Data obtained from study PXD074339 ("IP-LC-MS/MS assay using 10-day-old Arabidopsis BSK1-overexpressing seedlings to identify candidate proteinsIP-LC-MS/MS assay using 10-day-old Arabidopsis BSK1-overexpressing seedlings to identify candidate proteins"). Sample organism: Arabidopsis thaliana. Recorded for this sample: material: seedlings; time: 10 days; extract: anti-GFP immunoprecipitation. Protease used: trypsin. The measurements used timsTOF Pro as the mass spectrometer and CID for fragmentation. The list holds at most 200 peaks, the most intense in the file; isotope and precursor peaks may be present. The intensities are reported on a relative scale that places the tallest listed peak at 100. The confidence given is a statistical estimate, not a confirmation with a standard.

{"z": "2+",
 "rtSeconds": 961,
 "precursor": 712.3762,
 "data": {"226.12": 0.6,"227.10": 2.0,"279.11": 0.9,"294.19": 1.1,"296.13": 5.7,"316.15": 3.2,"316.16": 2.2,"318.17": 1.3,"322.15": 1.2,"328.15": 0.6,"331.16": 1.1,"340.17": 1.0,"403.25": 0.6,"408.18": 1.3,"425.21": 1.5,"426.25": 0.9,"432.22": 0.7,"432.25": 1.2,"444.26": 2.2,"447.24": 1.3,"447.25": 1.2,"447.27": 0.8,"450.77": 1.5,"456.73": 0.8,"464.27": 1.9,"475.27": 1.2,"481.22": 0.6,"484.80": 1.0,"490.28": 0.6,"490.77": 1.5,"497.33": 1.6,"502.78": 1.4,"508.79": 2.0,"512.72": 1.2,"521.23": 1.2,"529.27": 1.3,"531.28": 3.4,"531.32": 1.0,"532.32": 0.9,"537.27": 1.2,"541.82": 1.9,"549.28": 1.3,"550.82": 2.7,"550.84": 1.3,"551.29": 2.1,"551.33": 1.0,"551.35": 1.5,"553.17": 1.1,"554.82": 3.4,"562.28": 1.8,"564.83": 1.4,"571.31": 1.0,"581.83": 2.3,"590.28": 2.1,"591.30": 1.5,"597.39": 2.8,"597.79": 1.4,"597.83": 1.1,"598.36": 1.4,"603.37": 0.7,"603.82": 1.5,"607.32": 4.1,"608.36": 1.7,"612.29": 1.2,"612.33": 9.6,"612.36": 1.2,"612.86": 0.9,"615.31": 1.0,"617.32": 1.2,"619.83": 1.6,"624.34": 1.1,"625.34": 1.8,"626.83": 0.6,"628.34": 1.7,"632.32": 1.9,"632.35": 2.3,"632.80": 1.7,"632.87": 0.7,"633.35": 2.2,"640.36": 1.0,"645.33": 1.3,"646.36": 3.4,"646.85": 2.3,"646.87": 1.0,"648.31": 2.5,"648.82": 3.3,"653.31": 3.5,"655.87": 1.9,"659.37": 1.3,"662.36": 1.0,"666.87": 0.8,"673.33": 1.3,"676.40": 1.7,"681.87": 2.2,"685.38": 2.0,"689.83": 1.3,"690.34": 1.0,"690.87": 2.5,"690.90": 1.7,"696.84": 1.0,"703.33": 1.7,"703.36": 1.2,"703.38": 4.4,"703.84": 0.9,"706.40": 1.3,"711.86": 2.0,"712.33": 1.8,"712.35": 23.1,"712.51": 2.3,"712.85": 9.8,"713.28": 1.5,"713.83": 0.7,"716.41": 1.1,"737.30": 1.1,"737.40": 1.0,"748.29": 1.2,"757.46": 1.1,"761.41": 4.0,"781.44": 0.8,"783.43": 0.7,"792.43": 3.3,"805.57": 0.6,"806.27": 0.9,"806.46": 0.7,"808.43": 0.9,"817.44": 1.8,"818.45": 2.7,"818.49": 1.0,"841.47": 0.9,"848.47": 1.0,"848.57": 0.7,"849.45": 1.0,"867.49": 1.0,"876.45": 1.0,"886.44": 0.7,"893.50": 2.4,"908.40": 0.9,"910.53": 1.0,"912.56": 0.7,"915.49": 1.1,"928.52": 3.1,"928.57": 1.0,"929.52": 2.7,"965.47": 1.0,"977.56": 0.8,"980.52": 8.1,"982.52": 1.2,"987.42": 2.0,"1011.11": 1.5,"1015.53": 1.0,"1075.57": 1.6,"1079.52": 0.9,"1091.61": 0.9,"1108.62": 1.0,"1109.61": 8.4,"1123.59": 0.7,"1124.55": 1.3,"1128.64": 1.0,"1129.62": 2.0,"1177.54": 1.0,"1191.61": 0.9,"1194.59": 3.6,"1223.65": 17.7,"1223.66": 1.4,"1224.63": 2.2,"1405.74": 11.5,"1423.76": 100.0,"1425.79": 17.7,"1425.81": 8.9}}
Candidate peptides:
#1 TVDKSTGKPTLYN - confident
PTMs: none
Molecular formula: C62H102N16O22
Theoretical neutral mass: 1422.7355 Da
Precursor error: +1.7 ppm
Cleavages seen: 9 of 12
Termini: one end was not made by the enzyme
Order not shown by the fragments: T1-V2, G7-K8, P9-T10
Labelled peaks: 607.32 y(5)+, 792.43 y(7)+, 447.24 y(8)++, 980.52 y(9)+, 490.77 y(9)++, 1108.62 y(10)+, 554.82 y(10)++, 1223.65 y(11)+, 612.33 y(11)++, 316.15 b(3)+, 531.28 b(5)+, 632.32 b(6)+, 817.44 b(8)+, 1015.53 b(10)+, 1128.64 b(11)+, 564.83 b(11)++, 646.36 b(12)++, 590.28 y(5)-NH3+, 876.45 y(8)-NH3+, 603.82 y(11)-NH3++, 615.31 b(6)-NH3+, 703.38 precursor-H2O++, 646.85 b(12)++ iso1